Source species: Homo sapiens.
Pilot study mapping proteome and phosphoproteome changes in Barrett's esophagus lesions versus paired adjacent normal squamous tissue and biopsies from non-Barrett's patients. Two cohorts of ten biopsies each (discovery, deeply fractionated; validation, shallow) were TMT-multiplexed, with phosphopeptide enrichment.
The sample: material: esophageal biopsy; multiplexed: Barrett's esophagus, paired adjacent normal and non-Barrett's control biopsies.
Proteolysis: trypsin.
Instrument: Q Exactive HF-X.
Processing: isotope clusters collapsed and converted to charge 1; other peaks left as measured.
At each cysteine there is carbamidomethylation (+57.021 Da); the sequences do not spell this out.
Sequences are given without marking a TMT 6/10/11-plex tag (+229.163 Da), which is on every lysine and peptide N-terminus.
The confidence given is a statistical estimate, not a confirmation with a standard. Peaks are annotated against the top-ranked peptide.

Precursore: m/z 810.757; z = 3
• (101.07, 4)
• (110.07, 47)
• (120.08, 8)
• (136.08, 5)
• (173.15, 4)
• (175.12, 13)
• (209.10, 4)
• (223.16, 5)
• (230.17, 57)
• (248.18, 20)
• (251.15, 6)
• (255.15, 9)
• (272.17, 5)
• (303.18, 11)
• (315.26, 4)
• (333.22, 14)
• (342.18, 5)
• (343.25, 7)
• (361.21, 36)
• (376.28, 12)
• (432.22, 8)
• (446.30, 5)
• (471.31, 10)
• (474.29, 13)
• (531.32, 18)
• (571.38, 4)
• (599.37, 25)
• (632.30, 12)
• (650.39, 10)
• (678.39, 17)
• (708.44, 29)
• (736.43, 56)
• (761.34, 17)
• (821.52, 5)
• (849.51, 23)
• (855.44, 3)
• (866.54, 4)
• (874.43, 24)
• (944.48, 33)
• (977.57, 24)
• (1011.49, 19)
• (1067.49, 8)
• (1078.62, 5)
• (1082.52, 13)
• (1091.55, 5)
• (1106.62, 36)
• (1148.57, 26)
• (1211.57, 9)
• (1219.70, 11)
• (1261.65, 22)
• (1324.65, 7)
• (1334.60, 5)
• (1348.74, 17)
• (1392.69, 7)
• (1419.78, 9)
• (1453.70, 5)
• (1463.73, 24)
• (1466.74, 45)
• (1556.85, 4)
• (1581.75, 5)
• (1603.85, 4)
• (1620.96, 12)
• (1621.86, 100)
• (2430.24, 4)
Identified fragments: y1 +R 175.12, y3 +GA 303.18, y4 +E 432.22, y6 +AE 632.30, y7 +E 761.34, y8 +L 874.43, y9 +H 1011.49, y10 +A 1082.52, y11 +E 1211.57, y12 +L 1324.65, y13 +E 1453.70, y14 +Q 1581.75, b1 +L 343.25, b2 +Q 471.31, b3 +Q 599.37, b4 +H 736.43, b5 +I 849.51, b6 +Q 977.57, b7 +E 1106.62, b8 +L 1219.70, b9 +E 1348.74, b10 +A 1419.78, b11 +H 1556.85, a1 315.26, a3 571.38, a4 708.44, a5 821.52, a7 1078.62, int AH 209.10, int HI-CO 223.16, int HI 251.15, immonium Q 101.07, immonium H 110.07, tag ion 230.17
Proposed peptide: LQQHIQELEAHLEAEEGAR (prob. 0.99)
Matched intensity: 53%; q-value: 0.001; Precursor neutral mass: 2429.249 Da